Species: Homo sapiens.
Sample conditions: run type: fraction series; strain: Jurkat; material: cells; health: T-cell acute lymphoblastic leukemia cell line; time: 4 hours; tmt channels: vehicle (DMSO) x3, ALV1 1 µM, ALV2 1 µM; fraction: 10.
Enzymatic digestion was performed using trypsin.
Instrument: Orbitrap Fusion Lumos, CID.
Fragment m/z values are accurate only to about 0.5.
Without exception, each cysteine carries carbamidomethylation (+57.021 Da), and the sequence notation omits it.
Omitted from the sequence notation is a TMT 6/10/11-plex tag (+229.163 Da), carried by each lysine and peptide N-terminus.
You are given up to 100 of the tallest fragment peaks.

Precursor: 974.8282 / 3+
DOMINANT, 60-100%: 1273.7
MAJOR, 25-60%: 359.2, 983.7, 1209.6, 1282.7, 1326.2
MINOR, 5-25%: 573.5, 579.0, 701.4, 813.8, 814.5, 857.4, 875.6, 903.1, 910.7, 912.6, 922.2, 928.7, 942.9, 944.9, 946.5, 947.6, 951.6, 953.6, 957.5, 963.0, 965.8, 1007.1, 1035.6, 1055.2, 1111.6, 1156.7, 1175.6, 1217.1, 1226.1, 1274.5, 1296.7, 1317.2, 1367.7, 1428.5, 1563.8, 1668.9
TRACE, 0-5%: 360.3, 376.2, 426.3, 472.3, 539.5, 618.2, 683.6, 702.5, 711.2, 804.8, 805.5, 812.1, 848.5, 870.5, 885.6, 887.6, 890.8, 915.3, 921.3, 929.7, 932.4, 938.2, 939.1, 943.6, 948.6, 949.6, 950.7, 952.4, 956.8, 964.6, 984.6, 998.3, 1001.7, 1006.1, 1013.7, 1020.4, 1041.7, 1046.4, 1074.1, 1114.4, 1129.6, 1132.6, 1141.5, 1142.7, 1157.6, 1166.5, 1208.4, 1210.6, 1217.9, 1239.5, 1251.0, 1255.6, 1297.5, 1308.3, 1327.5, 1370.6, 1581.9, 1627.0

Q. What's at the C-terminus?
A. Residue: arginine (R).

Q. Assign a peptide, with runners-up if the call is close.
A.
* PVQETQAPESPGENSEQALQTLSPR	99%

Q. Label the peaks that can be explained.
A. b22-H2O^2 (1273.7), b7 (983.7), b22^2 (1282.7), b23^2 (1326.2), y3 (359.2), b9 (1209.6), b23-H2O^2 (1317.2), b6 (912.6), b10 (1296.7), b18^2 (1055.2), b21-H2O^2 (1217.1), b21^2 (1226.1), y15^2 (813.8), y6 (701.4), y5 (573.5), y16^2 (857.4), b20^2 (1175.6), y7 (814.5), b19^2 or y21-H2O^2 (1111.6), b9 13C (1210.6), b7 13C (984.6), y19^2 (1006.1), y4 (472.3), y8 (885.6), y10 (1142.7), y6 13C (702.5), y9 (1013.7), b2 (426.3), y3 13C (360.3)